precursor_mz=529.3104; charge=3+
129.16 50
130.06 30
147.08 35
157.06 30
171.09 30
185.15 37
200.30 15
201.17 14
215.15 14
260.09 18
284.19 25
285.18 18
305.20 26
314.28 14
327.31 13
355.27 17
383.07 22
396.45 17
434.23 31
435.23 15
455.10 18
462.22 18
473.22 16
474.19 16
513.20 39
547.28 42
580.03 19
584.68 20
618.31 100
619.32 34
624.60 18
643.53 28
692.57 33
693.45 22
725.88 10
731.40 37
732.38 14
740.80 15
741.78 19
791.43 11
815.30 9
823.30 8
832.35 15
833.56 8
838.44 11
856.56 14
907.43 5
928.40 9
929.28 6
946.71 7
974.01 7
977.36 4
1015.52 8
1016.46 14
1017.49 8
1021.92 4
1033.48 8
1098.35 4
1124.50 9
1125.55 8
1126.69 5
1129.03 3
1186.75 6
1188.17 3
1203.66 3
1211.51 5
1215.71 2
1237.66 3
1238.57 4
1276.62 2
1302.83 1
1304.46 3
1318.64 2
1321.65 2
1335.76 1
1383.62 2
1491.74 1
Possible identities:
1) LGLVGLSNTLAIEGTK	near certain
Modified residues: none; Chemical formula: C70H124N18O23; Monoisotopic mass: 1584.9087 Da; Matched intensity: 43%; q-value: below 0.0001
Explained peaks: 129.16 y1-H2O | 147.08 y1 | 171.09 b2 | 284.19 b3 | 305.20 y3 | 355.27 a4 | 434.23 y4 | 474.19 y9 2+ | 547.28 y5 | 618.31 y6 | 619.32 y6 M+1 | 731.40 y7 | 732.38 y7 M+1 | 832.35 y8 | 838.44 b9-NH3 | 1015.52 y10-H2O | 1016.46 y10-NH3 | 1017.49 y10-NH3 M+1 | 1033.48 y10 | 1203.66 y12 | 1302.83 y13 | 1321.65 b14-NH3

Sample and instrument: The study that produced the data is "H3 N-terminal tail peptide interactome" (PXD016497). Organism: Xenopus laevis. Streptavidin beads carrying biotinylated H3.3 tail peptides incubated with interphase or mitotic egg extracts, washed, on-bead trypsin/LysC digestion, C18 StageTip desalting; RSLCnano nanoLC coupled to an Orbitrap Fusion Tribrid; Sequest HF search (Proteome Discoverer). Experimental condition: material: egg extract; extract: biotinylated H3.3 N-terminal tail peptide pull-down, streptavidin beads. Cleaved with trypsin. The fragmentation method was HCD. Fragment masses are of low resolution, good to about 0.5 m/z.